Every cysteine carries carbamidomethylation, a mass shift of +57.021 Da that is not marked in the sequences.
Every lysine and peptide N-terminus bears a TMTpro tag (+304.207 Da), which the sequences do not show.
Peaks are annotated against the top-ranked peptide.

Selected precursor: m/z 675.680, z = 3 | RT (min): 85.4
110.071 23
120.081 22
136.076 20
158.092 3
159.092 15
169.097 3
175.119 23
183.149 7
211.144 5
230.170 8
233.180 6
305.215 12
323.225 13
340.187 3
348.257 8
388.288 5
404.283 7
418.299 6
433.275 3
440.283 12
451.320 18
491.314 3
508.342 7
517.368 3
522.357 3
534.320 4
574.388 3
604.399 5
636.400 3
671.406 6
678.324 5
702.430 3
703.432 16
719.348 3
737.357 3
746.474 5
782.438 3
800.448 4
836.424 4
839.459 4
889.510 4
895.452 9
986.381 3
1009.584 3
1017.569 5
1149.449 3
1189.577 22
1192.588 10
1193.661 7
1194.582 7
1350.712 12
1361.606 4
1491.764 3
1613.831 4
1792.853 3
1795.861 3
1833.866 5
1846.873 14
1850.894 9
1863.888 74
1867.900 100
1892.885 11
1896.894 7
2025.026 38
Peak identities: 175.119 y1 +R, 678.324 y6, 491.314 b2 +SV, 604.399 b3 +L, 746.474 b5 +AA, 1491.764 b12, 158.092 y1-NH3, 986.381 y9-NH3, 1149.449 y10-NH3, 2025.026 precursor, 136.076 imm(Y), 305.215 intact tag
Best candidate: SVLAALYSSEGSVMER and a sodium ion in place of a proton (+21.982 Da), position not fixed by the fragments
Assignment confidence: 0.40

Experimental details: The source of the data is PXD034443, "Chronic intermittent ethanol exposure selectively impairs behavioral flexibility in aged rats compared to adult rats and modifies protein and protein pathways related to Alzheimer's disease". The sample comes from Rattus norvegicus. The sample: material: hippocampus; time: aged (70 weeks old at start); tmt mix: ethanol gavage and water gavage rats; fraction: 9. The protein sample was treated with trypsin for digestion. Tandem mass spectra were obtained on Q Exactive HF.